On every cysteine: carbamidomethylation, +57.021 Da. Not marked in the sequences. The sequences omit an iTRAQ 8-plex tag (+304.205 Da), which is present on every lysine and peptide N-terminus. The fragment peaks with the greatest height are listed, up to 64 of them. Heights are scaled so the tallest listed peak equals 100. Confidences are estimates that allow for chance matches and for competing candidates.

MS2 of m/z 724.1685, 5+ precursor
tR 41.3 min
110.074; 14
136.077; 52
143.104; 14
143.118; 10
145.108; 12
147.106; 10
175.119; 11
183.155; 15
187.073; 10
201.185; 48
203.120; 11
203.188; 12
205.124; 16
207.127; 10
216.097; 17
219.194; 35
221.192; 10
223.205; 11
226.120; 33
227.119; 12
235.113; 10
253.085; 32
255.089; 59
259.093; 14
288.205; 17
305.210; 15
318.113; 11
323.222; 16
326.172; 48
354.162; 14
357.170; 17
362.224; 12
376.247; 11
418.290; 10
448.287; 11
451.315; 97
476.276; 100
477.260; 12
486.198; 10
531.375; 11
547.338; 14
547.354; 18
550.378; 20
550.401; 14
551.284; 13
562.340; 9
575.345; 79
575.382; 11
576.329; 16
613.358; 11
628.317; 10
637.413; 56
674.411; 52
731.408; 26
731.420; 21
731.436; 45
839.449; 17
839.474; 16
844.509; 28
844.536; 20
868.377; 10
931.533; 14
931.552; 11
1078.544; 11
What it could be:
  GNVVGLSQNTGEPIDPQMEGIFDNYSVK - 0.90
Chemical formula: C144[13C]14H250N40[15N]2O52S | Monoisotopic mass: 3615.8340 Da | Share of listed intensity explained: 47% | Cleavages seen: 9 of 27 | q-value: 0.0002 | Protein's organism: Arachis hypogaea | Order not shown by the fragments: G1-N2, Q8-Y25
Interpreted peaks: 451.32: y1, 550.38: y2, 637.41: y3, 476.28: b2, 575.35: b3, 674.41: b4, 731.44: b5, 844.51: b6, 931.55: b7, 448.29: a2, 547.35: a3, 318.11: internal-MEG, 326.17: internal-PID, 486.20: internal-PQME, 551.28: internal-PIDPQ, 136.08: imm(Y), 305.21: whole tag

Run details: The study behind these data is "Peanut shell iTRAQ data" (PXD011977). Material from Arachis hypogaea was analysed. Conditions of this sample: run type: fraction series; material: shell; extract: high-pH reversed-phase peptide fraction; itraq channels: mixed treatment conditions. Enzyme used for proteolysis: trypsin. Note that the instrument was TripleTOF 5600.